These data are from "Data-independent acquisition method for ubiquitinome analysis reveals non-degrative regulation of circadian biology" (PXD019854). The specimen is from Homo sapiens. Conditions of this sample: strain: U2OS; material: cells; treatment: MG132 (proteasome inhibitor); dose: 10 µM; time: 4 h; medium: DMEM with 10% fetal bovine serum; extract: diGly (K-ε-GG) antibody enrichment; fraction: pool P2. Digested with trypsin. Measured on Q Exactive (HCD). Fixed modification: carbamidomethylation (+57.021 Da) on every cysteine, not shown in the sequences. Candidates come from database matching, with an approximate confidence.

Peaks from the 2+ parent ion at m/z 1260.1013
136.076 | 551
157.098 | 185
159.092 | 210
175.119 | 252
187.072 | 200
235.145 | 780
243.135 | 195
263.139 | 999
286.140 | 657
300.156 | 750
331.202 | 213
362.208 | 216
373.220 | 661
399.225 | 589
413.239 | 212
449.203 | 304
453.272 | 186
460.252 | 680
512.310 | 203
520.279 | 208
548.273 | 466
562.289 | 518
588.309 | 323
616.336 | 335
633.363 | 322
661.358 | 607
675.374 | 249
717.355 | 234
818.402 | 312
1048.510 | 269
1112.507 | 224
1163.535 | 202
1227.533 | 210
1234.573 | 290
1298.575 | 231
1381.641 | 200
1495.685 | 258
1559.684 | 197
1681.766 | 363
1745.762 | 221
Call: YVVGELIWNFADFM(ox)TEQSPTR
Probability: 99%
Next best: none close
Formula: C115H167N27O35S | Calculated monoisotopic mass: 2518.1839 Da | From protein: Beta-glucuronidase (GUSB, P08236) | Taxon: Homo sapiens | Measured neutral mass: 2518.188 Da
Peaks accounted for:
136.08 → Imm-Y
157.10 → internal-VG
159.09 → Imm-W
175.12 → y1+
187.07 → internal-GE
235.15 → a2+
243.14 → internal-EL
263.14 → b2+
286.14 → internal-VGE
300.16 → internal-GEL
362.21 → b3+
373.22 → y3+
399.23 → internal-VGEL
413.24 → internal-GELI
460.25 → y4+
520.28 → a5+
548.27 → b5+
588.31 → y5+
633.36 → a6+
661.36 → b6+
717.36 → y6+
818.40 → y7+
1048.51 → y9-CH4SO+
1112.51 → y9+
1163.54 → y10-CH4SO+
1227.53 → y10+
1234.57 → y11-CH4SO+
1298.58 → y11+
1381.64 → y12-CH4SO+
1495.69 → y13-CH4SO+
1559.68 → y13+
1681.77 → y14-CH4SO+
1745.76 → y14+